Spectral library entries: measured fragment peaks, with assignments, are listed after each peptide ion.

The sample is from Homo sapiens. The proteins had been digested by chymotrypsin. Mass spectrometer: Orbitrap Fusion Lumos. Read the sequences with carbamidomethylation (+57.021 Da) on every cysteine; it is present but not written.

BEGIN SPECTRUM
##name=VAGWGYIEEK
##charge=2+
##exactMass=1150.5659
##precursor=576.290
110.072 36%; 120.082 25%; 129.103 44% = y_1-18; 136.077 25% = immonium Y; 143.119 76% = a_2; 147.077 11%; 147.114 12% = y_1; 156.077 12%; 159.092 32% = immonium W; 171.114 60% = b_2;
178.361 20%; 182.082 12%; 201.124 11%; 216.113 22% = internal GW-28; 228.136 25% = b_3; 244.109 19% = internal GW; 276.156 13% = y_2; 285.010 11%; 355.072 51%; 386.219 15%;
387.189 20% = y_3-18; 405.199 15% = y_3; 454.216 10% = y_7-17^2; 491.278 13%; 495.289 10%; 496.273 14%; 509.289 17%; 514.289 11%; 518.287 29% = y_4; 518.779 10%;
523.281 14%; 527.296 15%; 546.268 11%; 547.287 10%; 567.277 17%; 681.348 14% = y_5; 738.370 83% = y_6; 924.450 15% = y_7; 981.469 100% = y_8; 1052.506 40% = y_9
END SPECTRUM
Confidence: confident, 99%

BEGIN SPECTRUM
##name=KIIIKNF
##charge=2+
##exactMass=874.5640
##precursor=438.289
101.071 4%; 101.107 4% = a_1; 110.072 23%; 112.087 5%; 120.082 26% = immonium F; 129.103 100%; 136.077 14%; 139.086 5%; 155.118 5%; 156.077 10%;
165.055 8%; 166.087 13% = y_1; 167.118 8%; 173.129 23%; 177.102 5%; 182.082 14%; 182.130 7%; 194.130 9%; 197.166 19%; 199.182 6%;
209.092 7%; 226.119 7%; 227.176 9%; 242.187 13% = b_2; 263.103 5% = y_2-17; 280.131 8% = y_2; 337.151 6%; 355.270 5% = b_3; 394.173 36%; 408.226 19% = y_3;
420.189 20%; 421.186 9%; 469.313 6% = internal IIKN; 511.294 5%; 521.313 6% = y_4; 582.332 14%; 634.394 8% = y_5; 667.432 10%; 678.306 5%; 695.426 8%
END SPECTRUM
Confidence: confident, 99%